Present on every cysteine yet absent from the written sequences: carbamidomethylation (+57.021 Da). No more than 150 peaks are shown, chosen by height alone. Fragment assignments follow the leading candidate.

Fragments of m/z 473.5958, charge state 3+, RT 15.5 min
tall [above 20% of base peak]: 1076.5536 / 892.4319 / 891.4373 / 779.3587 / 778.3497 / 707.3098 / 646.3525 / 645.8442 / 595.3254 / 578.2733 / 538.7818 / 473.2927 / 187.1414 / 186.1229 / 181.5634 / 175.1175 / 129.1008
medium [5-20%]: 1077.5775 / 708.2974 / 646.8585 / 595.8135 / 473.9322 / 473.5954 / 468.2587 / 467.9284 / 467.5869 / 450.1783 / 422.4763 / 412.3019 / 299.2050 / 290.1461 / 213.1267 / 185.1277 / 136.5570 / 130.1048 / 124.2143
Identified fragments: 175.1175 y1, 290.1461 y2, 450.1783 y3, 578.2733 y4, 707.3098 y5, 778.3497 y6, 891.4373 y7, 1076.5536 y9, 538.7818 y9++, 595.3254 y10++, 645.8442 y11++, 213.1267 b2-NH3, 467.5869 precursor-H2O+++, 467.9284 precursor-NH3+++, 473.5954 precursor+++, 185.1277 int IA, 186.1229 int GK, 468.2587 precursor-NH3+++ M+1, 473.9322 precursor+++ M+1, 779.3587 y6 M+1
Peptide matches:
- KTLGKIAEKCDR: 99%
Formula: C59H107N19O19S; Matched intensity: 62%; Bonds covered: 10 of 11; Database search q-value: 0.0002; From protein: Secretoglobin family 1D member 1 (SCGB1D1, O95968); Residues: 79-90; Protein's organism: Homo sapiens; Neutral mass: 1417.766 Da

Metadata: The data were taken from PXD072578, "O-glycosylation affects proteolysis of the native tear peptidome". This sample is of Homo sapiens origin. Recorded for this sample: material: tear fluid; extract: endogenous peptides (10 kDa filtrate). Digestion: none; peptides measured without protease treatment. MS2 spectra: HCD, acquired on Orbitrap Eclipse.